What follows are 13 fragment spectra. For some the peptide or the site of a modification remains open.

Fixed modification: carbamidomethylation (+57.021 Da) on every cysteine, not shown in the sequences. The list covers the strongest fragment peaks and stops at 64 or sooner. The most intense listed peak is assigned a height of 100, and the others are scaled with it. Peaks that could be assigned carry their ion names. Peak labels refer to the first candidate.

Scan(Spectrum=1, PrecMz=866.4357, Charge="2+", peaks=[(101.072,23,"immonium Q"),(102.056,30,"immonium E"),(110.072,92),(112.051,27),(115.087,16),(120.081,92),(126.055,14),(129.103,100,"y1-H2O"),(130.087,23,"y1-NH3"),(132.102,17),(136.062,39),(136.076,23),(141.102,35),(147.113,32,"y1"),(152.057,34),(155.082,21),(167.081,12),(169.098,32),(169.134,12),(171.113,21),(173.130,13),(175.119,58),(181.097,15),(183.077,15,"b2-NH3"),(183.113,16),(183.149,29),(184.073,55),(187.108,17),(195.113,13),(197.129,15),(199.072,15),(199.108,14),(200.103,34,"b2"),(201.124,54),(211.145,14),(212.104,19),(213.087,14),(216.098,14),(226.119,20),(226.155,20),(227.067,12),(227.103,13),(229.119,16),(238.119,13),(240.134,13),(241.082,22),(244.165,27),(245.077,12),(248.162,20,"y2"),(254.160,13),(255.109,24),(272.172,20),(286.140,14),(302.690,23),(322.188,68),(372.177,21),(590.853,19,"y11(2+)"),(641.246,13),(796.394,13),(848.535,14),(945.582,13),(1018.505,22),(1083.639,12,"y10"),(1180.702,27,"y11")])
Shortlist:
1) AQNGT[+79.9663]PPGNIIEVITK | highly likely, 90%
Mods: phosphorylation on T5
Precursor neutral mass: 1730.857 Da
Residues the ladder does not order: A1-Q2, N3-T5, P7-I14

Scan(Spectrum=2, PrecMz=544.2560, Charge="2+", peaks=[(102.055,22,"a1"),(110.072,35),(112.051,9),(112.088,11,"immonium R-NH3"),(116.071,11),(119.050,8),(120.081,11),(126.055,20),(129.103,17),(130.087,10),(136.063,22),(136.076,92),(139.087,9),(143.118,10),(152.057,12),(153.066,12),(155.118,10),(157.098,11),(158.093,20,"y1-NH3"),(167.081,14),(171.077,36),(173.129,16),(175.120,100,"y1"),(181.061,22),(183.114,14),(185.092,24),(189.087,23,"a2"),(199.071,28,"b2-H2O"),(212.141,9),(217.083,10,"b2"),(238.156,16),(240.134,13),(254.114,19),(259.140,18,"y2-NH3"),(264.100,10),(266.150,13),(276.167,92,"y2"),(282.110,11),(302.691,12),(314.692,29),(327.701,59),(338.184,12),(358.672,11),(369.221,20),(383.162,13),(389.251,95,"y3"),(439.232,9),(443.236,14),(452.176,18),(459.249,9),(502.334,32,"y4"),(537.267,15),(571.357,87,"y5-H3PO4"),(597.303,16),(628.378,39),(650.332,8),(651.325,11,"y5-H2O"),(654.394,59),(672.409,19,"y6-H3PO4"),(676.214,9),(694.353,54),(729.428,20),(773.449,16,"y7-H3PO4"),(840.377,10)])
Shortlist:
1) ESTTS[+79.9663]LITR | highly likely, 95%
Mods: phosphorylation on S5
Precursor neutral mass: 1086.497 Da
Residues the ladder does not order: E1-S2, T3-S5

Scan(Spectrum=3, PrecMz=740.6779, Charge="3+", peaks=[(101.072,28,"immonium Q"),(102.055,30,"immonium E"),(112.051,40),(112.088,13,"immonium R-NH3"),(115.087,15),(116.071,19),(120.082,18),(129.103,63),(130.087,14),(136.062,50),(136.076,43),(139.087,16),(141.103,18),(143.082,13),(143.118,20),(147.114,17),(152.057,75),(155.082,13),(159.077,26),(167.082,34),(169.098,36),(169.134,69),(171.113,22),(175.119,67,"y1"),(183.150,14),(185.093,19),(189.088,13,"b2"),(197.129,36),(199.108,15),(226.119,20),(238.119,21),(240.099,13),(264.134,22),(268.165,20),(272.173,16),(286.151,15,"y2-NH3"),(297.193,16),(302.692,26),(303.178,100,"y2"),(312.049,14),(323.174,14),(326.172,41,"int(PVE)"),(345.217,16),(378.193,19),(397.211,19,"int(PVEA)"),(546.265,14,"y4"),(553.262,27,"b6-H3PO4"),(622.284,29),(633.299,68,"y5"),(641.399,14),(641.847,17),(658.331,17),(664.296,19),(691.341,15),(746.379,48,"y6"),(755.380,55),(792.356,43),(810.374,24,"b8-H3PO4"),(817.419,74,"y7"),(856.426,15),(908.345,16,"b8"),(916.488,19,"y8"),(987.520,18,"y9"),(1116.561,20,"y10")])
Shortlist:
1) TSS[+79.9663]PPTEQPVEAVAISQDQR | more likely than not, 80%
2) TSSPPT[+79.9663]EQPVEAVAISQDQR | less likely, 15%
Precursor neutral mass: 2219.012 Da

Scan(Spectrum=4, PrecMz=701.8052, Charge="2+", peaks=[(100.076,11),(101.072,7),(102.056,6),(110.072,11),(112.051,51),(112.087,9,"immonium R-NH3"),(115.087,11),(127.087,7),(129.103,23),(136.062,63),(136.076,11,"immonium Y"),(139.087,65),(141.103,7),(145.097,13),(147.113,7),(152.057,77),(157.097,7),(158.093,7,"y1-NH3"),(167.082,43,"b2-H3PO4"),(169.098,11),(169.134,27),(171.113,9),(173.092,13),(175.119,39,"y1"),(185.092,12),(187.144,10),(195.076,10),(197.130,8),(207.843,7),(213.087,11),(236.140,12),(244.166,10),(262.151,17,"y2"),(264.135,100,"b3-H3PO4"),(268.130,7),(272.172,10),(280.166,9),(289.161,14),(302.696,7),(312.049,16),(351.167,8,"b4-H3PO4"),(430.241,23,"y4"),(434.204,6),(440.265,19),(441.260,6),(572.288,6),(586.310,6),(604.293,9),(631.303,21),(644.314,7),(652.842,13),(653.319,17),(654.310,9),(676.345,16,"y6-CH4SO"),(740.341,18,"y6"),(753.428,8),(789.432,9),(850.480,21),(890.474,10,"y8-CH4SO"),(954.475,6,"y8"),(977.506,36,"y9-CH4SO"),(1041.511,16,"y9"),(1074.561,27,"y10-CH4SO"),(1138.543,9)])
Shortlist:
1) S[+79.9663]PPSTIYM[+15.9949]PASR | almost certain, 98%
Mods: phosphorylation on S1 and oxidation on M8
Precursor neutral mass: 1401.596 Da
Residues the ladder does not order: S1-P3, T5-I6, Y7-M8, P9-A10

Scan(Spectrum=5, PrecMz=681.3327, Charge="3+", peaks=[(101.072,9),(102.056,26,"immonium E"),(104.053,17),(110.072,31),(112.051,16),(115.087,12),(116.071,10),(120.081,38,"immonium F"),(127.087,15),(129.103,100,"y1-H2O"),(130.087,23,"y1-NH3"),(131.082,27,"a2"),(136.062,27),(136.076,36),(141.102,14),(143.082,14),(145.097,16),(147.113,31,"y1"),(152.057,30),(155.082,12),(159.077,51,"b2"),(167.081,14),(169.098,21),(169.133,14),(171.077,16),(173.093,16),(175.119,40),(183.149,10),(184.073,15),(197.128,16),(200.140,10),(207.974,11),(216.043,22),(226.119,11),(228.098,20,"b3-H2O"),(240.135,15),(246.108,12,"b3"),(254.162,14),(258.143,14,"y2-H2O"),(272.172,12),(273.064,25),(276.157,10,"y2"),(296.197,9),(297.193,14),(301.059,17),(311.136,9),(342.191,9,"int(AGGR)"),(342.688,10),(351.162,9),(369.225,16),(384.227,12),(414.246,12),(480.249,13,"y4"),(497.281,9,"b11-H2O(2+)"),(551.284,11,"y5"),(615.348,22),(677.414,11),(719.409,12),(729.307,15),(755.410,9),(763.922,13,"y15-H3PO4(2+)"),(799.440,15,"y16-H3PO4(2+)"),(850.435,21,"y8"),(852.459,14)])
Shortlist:
1) TGSTAGGRPIIT[+79.9663]PTTAGFEK | highly likely, 90%
Mods: phosphorylation on T12
Precursor neutral mass: 2040.976 Da
Residues the ladder does not order: T1-G2, T4-T12, P13-T15, G17-F18

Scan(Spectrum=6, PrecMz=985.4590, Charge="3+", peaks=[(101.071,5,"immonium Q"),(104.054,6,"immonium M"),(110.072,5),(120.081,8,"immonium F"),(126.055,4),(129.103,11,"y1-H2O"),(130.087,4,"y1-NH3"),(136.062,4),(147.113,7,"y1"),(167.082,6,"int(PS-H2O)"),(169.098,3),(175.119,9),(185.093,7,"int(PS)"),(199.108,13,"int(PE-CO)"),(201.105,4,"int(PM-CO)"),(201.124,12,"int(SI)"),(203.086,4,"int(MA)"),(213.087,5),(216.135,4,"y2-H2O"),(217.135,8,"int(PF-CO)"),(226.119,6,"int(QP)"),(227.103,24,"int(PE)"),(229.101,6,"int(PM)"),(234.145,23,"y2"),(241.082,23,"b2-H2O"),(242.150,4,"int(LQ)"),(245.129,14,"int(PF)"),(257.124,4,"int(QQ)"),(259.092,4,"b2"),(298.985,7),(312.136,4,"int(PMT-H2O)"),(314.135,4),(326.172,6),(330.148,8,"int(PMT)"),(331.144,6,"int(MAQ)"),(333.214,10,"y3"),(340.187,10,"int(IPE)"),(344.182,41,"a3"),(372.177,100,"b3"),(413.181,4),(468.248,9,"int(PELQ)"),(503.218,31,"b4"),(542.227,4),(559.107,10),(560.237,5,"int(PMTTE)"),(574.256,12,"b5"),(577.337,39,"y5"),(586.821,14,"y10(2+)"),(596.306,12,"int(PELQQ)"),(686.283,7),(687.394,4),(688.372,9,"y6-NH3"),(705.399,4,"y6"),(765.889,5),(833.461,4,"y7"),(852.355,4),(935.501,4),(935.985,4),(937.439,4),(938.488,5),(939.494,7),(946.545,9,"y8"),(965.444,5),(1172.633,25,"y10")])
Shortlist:
1) [+42.0106]-TDIMAQPMTTEGS[+79.9663]PSIPELQQPFVSK | about even, 60%
2) [+42.0106]-TDIMAQPMTTEGSPS[+79.9663]IPELQQPFVSK | less likely, 20%
Precursor neutral mass: 2953.355 Da

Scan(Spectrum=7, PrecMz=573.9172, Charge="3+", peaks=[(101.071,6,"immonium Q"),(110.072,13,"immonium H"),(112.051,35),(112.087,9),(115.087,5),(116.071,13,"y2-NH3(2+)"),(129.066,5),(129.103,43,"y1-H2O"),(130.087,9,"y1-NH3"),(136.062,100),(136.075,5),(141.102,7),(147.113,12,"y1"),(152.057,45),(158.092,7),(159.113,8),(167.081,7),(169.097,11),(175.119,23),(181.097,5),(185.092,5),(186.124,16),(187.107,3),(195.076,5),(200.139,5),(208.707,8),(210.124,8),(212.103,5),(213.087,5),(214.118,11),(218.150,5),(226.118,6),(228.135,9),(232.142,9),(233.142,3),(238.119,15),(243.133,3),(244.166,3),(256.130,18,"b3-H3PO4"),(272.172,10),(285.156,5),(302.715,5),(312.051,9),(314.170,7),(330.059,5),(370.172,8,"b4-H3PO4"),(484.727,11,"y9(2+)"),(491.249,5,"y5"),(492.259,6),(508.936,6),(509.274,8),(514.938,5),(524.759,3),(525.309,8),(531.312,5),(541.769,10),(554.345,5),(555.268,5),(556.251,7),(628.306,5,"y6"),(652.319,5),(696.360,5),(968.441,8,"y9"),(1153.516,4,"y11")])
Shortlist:
1) S[+79.9663]SVNVANPDQHGDATK | about even, 55%
2) SS[+79.9663]VNVANPDQHGDATK | less likely, 30%
Precursor neutral mass: 1718.730 Da

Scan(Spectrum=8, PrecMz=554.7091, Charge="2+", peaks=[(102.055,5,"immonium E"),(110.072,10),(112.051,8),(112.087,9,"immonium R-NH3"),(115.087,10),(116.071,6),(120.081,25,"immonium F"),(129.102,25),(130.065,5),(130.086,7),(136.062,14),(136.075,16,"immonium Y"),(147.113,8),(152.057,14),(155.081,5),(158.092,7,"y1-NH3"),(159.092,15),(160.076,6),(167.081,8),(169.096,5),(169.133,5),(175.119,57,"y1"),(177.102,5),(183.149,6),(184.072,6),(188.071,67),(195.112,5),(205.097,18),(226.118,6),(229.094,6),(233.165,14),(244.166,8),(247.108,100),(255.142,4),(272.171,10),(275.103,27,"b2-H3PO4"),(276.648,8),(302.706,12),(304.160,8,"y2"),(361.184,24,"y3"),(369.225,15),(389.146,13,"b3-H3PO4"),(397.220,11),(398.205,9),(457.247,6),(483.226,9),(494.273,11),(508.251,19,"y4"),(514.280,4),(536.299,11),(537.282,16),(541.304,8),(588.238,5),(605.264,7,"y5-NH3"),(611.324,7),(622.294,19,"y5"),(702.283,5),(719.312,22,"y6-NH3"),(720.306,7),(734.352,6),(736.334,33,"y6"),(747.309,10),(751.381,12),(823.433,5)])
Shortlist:
1) [+42.0106]-S[+79.9663]YNNFGER | almost certain, 99%
Mods: acetylation on the N-terminus and phosphorylation on S1
Precursor neutral mass: 1107.404 Da
Residues the ladder does not order: S1-Y2

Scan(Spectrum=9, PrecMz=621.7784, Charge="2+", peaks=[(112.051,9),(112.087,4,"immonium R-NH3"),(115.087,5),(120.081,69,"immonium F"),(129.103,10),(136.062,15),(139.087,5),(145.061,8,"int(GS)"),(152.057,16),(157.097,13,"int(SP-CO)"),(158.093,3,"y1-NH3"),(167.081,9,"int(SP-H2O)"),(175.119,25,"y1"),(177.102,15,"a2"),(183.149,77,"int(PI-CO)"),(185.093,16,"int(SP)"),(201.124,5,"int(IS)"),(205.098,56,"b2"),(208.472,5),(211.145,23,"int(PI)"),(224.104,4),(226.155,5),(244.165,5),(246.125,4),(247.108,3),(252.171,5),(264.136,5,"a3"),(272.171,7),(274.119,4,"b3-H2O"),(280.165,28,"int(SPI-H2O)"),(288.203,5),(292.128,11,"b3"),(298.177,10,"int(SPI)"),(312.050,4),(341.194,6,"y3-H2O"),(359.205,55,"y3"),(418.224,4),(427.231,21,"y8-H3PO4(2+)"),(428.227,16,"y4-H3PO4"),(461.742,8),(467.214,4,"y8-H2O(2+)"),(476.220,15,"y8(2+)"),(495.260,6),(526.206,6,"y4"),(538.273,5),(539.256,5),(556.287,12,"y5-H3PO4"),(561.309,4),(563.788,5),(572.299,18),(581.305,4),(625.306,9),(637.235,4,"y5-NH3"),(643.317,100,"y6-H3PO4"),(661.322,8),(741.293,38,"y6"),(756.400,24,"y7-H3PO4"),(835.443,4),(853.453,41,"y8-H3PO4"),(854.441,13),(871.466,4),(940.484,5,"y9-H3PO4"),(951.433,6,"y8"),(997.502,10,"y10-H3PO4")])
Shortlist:
1) FGSPISQS[+79.9663]PSR | almost certain, 98%
Mods: phosphorylation on S8
Precursor neutral mass: 1241.542 Da
Residues the ladder does not order: F1-G2, P4-I5, S6-Q7, P9-S10

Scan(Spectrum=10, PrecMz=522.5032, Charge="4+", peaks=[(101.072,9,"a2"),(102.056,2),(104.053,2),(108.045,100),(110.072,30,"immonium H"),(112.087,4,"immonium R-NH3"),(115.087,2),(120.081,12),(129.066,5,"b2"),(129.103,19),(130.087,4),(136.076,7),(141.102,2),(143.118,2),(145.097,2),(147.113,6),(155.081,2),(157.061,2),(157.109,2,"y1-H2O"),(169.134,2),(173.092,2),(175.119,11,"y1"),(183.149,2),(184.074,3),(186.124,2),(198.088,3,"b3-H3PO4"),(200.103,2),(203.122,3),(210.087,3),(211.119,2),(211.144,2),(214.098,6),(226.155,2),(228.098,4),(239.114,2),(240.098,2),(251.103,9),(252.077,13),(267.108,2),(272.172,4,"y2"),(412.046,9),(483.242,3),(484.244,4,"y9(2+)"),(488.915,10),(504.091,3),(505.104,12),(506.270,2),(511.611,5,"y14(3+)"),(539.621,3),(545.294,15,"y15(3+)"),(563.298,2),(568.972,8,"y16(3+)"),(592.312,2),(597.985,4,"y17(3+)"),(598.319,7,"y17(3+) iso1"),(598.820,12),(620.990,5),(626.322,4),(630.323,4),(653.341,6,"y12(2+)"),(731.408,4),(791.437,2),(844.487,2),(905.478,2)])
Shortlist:
1) GAS[+79.9663]SATARPIQSGGSHNRPR | about even, 45%
2) GASS[+79.9663]ATARPIQSGGSHNRPR | less likely, 30%
3) GASSAT[+79.9663]ARPIQSGGSHNRPR | less likely, 15%
Precursor neutral mass: 2085.984 Da

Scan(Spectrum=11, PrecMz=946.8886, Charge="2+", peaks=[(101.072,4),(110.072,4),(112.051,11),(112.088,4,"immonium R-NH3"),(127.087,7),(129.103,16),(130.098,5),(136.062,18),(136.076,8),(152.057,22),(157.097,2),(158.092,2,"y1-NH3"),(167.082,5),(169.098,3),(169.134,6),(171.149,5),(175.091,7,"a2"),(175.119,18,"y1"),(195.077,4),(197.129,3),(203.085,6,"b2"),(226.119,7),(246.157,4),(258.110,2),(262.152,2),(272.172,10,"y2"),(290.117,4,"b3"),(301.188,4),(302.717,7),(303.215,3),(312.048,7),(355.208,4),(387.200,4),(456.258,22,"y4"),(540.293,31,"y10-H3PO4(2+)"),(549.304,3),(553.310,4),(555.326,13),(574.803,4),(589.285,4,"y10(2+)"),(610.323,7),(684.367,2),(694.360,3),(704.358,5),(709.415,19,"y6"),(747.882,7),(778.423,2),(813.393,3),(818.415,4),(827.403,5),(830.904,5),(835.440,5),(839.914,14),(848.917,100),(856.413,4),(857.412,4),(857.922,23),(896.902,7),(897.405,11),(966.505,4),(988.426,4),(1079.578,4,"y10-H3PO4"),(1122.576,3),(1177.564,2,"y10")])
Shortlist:
1) AMSSTAS[+79.9663]PFGS[+79.9663]PRPSPR | more likely than not, 65%
2) AMSS[+79.9663]TASPFGS[+79.9663]PRPSPR | less likely, 20%
3) AMSST[+79.9663]ASPFGS[+79.9663]PRPSPR | less likely, 10%
Precursor neutral mass: 1891.763 Da

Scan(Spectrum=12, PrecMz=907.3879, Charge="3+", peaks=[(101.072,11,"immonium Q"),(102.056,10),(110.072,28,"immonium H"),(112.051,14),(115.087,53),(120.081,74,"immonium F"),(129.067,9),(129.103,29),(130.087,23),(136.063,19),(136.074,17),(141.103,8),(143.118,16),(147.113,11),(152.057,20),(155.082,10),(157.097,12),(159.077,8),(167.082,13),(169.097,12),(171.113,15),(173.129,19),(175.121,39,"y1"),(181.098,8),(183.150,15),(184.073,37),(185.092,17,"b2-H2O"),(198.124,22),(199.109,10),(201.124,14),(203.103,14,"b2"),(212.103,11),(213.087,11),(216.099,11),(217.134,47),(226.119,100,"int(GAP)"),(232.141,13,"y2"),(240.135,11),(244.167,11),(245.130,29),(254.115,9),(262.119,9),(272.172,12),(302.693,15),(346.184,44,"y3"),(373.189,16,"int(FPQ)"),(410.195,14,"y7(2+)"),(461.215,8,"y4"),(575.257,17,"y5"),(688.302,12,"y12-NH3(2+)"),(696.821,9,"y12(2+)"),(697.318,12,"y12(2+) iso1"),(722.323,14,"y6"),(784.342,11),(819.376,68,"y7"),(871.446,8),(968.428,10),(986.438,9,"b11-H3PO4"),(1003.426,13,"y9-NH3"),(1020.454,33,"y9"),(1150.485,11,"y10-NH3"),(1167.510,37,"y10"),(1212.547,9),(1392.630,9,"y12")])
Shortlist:
1) TTSS[+79.9663]GSFHAGAPFPQFNSPFNDNGR | less likely, 35%
2) TTS[+79.9663]SGSFHAGAPFPQFNSPFNDNGR | less likely, 35%
3) TTSSGS[+79.9663]FHAGAPFPQFNSPFNDNGR | less likely, 25%
Precursor neutral mass: 2719.142 Da

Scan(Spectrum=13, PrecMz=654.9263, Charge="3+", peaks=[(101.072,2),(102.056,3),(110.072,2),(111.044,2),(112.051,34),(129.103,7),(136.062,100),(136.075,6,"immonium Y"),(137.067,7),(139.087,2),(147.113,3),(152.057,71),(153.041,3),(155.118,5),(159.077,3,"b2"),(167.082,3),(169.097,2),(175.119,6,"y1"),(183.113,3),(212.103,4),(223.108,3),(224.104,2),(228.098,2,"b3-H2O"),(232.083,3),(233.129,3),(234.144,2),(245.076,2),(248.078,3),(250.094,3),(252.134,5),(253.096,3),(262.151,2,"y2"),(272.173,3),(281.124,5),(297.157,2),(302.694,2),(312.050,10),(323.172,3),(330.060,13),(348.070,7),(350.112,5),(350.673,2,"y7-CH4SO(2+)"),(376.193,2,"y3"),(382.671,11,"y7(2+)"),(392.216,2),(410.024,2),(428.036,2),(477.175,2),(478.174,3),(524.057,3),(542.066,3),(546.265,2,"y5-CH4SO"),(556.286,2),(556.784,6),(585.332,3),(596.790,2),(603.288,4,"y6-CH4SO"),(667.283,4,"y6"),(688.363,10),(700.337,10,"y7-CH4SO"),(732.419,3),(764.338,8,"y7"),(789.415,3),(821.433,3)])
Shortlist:
1) SASPNPYGGSS[+79.9663]NPGSM[+15.9949]NSR | less likely, 35%
2) SAS[+79.9663]PNPYGGSSNPGSM[+15.9949]NSR | less likely, 25%
3) SASPNPYGGS[+79.9663]SNPGSM[+15.9949]NSR | less likely, 20%
4) SASPNPY[+79.9663]GGSSNPGSM[+15.9949]NSR | less likely, 10%
Precursor neutral mass: 1961.757 Da

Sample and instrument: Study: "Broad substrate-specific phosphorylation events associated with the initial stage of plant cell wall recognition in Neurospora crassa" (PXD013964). The sample was sourced from Neurospora crassa. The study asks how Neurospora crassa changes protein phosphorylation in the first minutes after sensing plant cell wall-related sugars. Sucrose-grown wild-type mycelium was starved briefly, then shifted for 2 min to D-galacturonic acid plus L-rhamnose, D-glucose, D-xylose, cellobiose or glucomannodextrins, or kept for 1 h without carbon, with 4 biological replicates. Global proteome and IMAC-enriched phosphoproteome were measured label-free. Peptides were produced with trypsin as the protease. Instrument of acquisition: Q Exactive.